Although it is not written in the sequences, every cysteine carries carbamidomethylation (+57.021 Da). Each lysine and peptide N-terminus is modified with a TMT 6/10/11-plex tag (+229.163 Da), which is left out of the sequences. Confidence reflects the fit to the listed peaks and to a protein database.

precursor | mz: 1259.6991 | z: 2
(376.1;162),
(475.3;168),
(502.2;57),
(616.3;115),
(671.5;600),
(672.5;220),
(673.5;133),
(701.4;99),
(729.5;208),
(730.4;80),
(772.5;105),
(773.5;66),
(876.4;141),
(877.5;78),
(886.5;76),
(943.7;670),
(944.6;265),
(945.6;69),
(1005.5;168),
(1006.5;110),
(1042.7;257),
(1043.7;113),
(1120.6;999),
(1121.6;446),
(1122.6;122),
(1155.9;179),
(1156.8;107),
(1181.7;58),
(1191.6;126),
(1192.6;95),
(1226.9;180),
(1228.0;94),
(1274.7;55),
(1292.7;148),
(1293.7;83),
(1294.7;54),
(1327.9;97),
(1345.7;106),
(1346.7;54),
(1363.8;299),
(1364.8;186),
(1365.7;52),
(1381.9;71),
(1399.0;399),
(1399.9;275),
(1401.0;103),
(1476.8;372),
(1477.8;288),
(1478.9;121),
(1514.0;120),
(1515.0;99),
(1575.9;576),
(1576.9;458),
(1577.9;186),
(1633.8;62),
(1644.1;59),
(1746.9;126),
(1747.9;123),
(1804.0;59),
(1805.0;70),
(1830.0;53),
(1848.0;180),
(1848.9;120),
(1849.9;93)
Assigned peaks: b10 at 1120.6 | y7 at 943.7 | y4 at 671.5 | b15 at 1575.9 | b15 13C at 1576.9 | b10 13C at 1121.6 | y12 at 1399.0 | b14 at 1476.8 | b13 at 1363.8 | b14 13C at 1477.8 | y12 13C at 1399.9 | y7 13C at 944.6 | y8 at 1042.7 | y4 13C at 672.5 | b7 at 729.5 | b13 13C at 1364.8 | y10 at 1226.9 | b18 at 1848.0 | y9 at 1155.9 | y2 at 475.3 | b9 at 1005.5 | b12 at 1292.7 | b8 at 876.4 | b11 at 1191.6 | b17 at 1746.9 | b17 13C at 1747.9 | y13 at 1514.0 | b18 13C at 1848.9 | b6 at 616.3 | y8 13C at 1043.7 | b9 13C at 1006.5 | y9 13C at 1156.8 | b13-18 at 1345.7 | y5 at 772.5 | y13 13C at 1515.0 | a7 at 701.4 | y11 at 1327.9 | b11 13C at 1192.6 | y10 13C at 1228.0 | b12 13C at 1293.7 | b7 13C at 730.4 | b8 13C at 877.5 | y6 at 886.5 | y12-17 at 1381.9 | y5 13C at 773.5 | b4 at 502.2 | b12-18 at 1274.7 | b18-18 at 1830.0
Peptide candidates:
* GAGSGGLFEDATALVGNTPVVK: 99%
PTMs: only the fixed ones; Molecular formula: C106[13C]8H186N26[15N]2O35; Calculated mass: 2517.3844 Da; Precursor error: -0.3 ppm; Intensity explained: 87%; Bond coverage: 15 of 21; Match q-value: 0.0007; Species: Pelagomonas calceolata

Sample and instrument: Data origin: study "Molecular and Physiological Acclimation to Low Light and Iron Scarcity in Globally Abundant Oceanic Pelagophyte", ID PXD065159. Species of origin: Pelagomonas calceolata. Experimental condition: strain: CCMP1756; material: cells; medium: Aquil synthetic seawater; mixed conditions: iron replete, deplete and resupply at high and low light, day and night, plus pooled reference; fraction: 3. Proteolysis was carried out with trypsin. Spectra from LTQ Orbitrap Velos, fragmentation method CID. Fragment masses are of low resolution, good to about 0.5 m/z.